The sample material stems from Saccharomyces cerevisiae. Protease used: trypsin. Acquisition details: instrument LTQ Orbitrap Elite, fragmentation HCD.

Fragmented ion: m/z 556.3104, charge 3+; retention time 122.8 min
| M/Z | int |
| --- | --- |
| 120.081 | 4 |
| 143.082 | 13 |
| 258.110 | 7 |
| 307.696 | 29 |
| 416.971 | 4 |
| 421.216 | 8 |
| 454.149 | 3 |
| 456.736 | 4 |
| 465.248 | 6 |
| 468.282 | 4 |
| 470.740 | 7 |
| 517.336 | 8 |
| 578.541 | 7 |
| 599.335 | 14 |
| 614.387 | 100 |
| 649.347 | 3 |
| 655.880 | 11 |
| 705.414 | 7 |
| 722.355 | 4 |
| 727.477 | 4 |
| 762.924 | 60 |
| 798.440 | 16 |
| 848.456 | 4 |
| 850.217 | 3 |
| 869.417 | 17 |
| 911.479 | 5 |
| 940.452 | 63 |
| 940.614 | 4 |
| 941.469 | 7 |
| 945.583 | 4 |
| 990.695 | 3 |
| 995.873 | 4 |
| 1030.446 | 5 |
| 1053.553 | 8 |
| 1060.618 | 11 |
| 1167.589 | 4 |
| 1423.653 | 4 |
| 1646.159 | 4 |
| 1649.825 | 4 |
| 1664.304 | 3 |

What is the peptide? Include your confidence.
AADVIHDFAIPSLGIK
Conf.: very high
Not ruled out: nothing close

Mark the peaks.
ion	m/z
y5	517.34
y6	614.39
y6++	307.70
y7	727.48
y9	945.58
y10	1060.62
y11++	599.34
y12++	655.88
y13++	705.41
y14++	762.92
y15++	798.44
b2	143.08
b3	258.11
b7	722.36
b8	869.42
b9	940.45
b10	1053.55
DVIH internal	465.25
PSLGI internal	468.28
imm(F)	120.08

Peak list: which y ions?
y5, y6, y7, y9, y10, y11, y12, y13, y14 and y15.

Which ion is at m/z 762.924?
The peak at m/z 762.924 is y14++: the last 14 residues (DVIHDFAIPSLGIK), charge 2+.

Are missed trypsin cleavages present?
None present.

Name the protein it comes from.
Cytochrome c oxidase subunit 2 (COX2, P00410), residues 181 to 196.